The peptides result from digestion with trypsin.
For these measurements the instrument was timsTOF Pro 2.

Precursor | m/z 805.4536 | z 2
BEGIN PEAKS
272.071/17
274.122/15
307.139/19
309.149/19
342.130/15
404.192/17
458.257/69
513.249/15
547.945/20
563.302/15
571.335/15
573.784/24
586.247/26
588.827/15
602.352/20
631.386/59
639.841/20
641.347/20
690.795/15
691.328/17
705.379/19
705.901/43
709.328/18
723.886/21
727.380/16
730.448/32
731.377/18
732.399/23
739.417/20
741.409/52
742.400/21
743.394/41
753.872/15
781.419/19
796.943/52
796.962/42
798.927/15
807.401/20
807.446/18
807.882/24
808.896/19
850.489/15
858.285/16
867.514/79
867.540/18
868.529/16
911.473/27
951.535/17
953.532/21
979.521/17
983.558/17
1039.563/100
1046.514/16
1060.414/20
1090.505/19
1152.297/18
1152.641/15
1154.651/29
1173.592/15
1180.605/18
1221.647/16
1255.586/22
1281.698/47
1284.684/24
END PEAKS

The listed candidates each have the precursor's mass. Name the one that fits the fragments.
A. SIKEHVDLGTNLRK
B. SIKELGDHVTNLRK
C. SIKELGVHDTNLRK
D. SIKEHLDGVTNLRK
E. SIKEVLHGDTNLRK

B
Matched fragment ions of the b and y series: 7 for A, 12 for B, 9 for C, 8 for D and 7 for E.

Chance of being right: 0.99
Matched peaks: {"631.386": "y5+", "730.448": "y6+", "867.514": "y7+", "1039.563": "y9+", "1152.641": "y10+", "1281.698": "y11+", "641.347": "y11++", "458.257": "b4+", "571.335": "b5+", "743.394": "b7+", "979.521": "b9+", "732.399": "b13++", "850.489": "y7-NH3+", "723.886": "b13-NH3++", "796.943": "p-NH3++"}